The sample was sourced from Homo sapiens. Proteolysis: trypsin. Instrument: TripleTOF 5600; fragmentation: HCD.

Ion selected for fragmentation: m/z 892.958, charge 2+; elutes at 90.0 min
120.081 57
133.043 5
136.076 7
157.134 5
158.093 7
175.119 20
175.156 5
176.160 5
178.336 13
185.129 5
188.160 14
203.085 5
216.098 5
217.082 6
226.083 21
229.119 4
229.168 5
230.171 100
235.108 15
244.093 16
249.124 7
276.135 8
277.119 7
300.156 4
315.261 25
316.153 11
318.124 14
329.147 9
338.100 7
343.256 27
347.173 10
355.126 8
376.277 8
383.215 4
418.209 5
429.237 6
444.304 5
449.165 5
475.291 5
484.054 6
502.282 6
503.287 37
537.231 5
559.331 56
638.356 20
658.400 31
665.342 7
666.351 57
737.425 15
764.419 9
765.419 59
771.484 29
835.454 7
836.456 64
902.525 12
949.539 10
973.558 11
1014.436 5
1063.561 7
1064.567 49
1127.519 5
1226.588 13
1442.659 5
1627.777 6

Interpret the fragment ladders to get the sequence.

At charge 2+, a precursor m/z of 892.958 gives a neutral mass of 1783.901 Da.

y ions read from the C-terminal end; the starting point is water plus a proton (19.018):
y1 175.119: +156.101 = R
y? 537.231: +362.112 = residues left unassigned
y? 1014.436: +477.205 = residues left unassigned
y? 1127.519: +113.083 = L/I
y? 1226.588: +99.069 = V
y? 1442.659: +216.071 = a gap that may be D + T, or E + S (this step gives no order)
Interval from the last y ion to the full peptide (MH+): 342.25 = L/I with the terminal +229.16

Reading the b ions from the N-terminus, with a proton (1.007) as the start:
b1 343.256: +342.249 = L/I with the terminal +229.16
b2 444.304: +101.048 = T
b3 559.331: +115.027 = D
b4 658.400: +99.069 = V
b5 771.484: +113.084 = L/I
b6 902.525: +131.041 = M
b7 973.558: +71.033 = A

From b 973.558, y 537.231 and the neutral mass: 275.13 = a gap that may be F + Q (this step gives no order)

From these steps alone: (tmt)-LTDVLMA[275.13 Da][362.112 Da]R. I and L are not distinguished.

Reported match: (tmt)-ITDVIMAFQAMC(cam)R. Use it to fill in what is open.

275.13: FQ, 275.127 by calculation
362.112: AMC(cam), 362.108 by calculation
Whole peptide: calculated 1783.899 Da, measured 1783.901.

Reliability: 99%
Fragment matches: imm. F (120.08) | imm. C(cam) (133.04) | y1-NH3 (158.09) | y1 (175.12) | cleaved tag (230.17) | a1 (315.26) | internal TDV (316.15) | y2-NH3 (318.12) | b1 (343.26) | internal AFQ (347.17) | internal AFQA (418.21) | internal TDVI (429.24) | b2 (444.30) | y3-NH3 (449.17) | y4 (537.23) | b3 (559.33) | b4 (658.40) | b5 (771.48) | b6 (902.53) | b7 (973.56) | y8 (1014.44) | y9 (1127.52) | y10 (1226.59) | y12 (1442.66)